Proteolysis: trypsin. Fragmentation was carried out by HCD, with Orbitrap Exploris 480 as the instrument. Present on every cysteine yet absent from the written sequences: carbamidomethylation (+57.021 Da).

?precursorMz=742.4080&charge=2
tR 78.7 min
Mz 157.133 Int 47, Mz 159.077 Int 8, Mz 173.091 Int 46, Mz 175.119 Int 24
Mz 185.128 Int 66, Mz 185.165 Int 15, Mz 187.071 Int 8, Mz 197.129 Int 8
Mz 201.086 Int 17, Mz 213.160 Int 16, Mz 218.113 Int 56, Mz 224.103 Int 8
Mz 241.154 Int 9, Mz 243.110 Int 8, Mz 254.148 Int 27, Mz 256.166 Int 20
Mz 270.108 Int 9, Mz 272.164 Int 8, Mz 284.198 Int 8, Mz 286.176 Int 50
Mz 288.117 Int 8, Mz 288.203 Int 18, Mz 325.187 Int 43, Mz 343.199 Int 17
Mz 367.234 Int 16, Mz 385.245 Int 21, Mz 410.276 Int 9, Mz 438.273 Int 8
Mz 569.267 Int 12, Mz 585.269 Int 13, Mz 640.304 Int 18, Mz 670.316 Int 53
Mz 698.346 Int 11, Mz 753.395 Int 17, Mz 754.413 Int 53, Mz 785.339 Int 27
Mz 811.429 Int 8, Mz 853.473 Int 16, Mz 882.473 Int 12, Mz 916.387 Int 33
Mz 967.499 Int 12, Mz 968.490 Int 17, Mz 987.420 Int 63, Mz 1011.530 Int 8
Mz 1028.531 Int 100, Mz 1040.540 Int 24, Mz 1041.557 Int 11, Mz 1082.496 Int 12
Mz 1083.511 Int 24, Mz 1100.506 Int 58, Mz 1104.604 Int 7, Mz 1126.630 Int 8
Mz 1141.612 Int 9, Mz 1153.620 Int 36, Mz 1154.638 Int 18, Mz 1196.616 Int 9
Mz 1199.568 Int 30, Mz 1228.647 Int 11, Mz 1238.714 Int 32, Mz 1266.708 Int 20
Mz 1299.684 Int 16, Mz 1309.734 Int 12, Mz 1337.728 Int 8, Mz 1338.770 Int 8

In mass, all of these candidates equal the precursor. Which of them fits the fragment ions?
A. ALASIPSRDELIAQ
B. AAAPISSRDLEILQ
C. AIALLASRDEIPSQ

Answer: A
Matching b and y ions: 12 for A, 2 for B and 5 for C.

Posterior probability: 99%
Ion assignments:
157.133  a2
185.128  b2
201.086  y2-NH3
218.113  y2
256.166  b3
325.187  b4-H2O
343.199  b4
385.245  int. LASI
438.273  b5-H2O
698.346  int. PSRDEL
1011.530  y9-NH3
1028.531  y9
1040.540  b10
1141.612  y10
1153.620  b11
1228.647  y11
1238.714  a12
1266.708  b12
1299.684  y12
1337.728  b13